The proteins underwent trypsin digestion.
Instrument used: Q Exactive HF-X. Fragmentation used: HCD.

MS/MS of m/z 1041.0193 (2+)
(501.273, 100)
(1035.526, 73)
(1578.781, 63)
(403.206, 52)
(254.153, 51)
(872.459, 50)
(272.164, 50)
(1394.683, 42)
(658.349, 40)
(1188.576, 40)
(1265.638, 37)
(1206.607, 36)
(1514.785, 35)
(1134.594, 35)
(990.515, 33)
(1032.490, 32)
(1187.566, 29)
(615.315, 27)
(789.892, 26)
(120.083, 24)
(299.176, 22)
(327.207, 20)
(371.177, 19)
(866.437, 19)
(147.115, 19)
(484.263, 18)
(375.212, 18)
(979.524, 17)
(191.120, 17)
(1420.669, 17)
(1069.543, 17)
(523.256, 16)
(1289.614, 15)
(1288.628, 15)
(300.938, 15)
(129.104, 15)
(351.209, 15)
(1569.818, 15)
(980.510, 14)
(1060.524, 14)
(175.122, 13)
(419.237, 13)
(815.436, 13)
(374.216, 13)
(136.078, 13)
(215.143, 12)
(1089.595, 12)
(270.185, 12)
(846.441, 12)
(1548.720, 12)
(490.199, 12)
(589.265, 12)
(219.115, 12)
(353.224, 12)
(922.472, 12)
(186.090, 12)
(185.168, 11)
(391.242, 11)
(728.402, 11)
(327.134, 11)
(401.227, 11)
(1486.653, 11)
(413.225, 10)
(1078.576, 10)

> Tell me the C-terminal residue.
Lysine [K].

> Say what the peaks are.
147.12 (y1); 501.27 (y4); 615.32 (y5); 728.40 (y6); 815.44 (y7); 872.46 (y8); 1035.53 (y9); 1134.59 (y10); 1265.64 (y11); 1394.68 (y12); 219.12 (b2); 129.10 (y1-H2O); 866.44 (y16-NH3(2+)); 191.12 (a2); 120.08 (imm(F)); 136.08 (imm(Y))

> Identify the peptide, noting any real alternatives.
AFNGPSLEMVYGSLNPQEK, probability 99%

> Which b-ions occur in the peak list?
b2.

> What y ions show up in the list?
y1, y4, y5, y6, y7, y8, y9, y10, y11 and y12.

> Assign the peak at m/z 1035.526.
m/z 1035.526 is labelled y9, which refers to the last 9 residues (YGSLNPQEK), charge 1+.

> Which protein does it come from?
Pyrophosphatase PpaX (ppaX, A0AAW9K5U3, Carnobacterium maltaromaticum), residues 44 to 62.